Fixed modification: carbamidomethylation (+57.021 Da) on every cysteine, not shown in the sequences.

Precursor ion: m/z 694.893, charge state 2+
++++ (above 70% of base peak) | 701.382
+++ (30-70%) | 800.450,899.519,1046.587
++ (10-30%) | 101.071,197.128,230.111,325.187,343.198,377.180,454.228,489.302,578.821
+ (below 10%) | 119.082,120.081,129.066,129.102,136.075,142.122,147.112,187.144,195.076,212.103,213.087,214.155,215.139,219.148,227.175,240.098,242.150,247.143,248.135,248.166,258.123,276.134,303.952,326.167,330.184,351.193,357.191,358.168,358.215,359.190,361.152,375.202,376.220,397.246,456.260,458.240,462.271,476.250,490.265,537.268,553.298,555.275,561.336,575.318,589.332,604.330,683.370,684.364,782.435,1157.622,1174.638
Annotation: 147.112 y1 | 376.220 y3 | 489.302 y4 | 604.330 y5 | 701.382 y6 | 351.193 y6(2+) | 800.450 y7 | 899.519 y8 | 1046.587 y9 | 1174.638 y10 | 215.139 b2 | 343.198 b3 | 490.265 b4 | 589.332 b5 | 129.102 y1-H2O | 359.190 y3-NH3 | 683.370 y6-H2O | 782.435 y7-H2O | 1157.622 y10-NH3 | 578.821 y10-H2O(2+) | 197.128 b2-H2O | 325.187 b3-H2O | 326.167 b3-NH3 | 187.144 a2 | 462.271 a4 | 561.336 a5 | 212.103 internal TQ-H2O | 213.087 internal PD | 214.155 internal LQ-CO | 219.148 internal FV-CO | 230.111 internal TQ | 242.150 internal LQ | 247.143 internal FV | 276.134 internal QF | 375.202 internal QFV | 377.180 internal TQF | 454.228 internal PDLQ | 476.250 internal TQFV | 555.275 internal PDLQT | 101.071 Q immonium | 120.081 F immonium
Best candidate: ITQFVVPDLQTK [near certain]
PTMs: none
Elemental formula: C64H105N15O19
Monoisotopic mass: 1387.7711 Da
Source protein: Titin (Ttn, A2ASS6)
Organism: Mus musculus
Stretches of unproven order: I1-T2, Q10-T11

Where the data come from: Sample source (organism): Mus musculus. Enzymatic digestion was performed using trypsin. Which instrument and fragmentation? Q Exactive HF and HCD.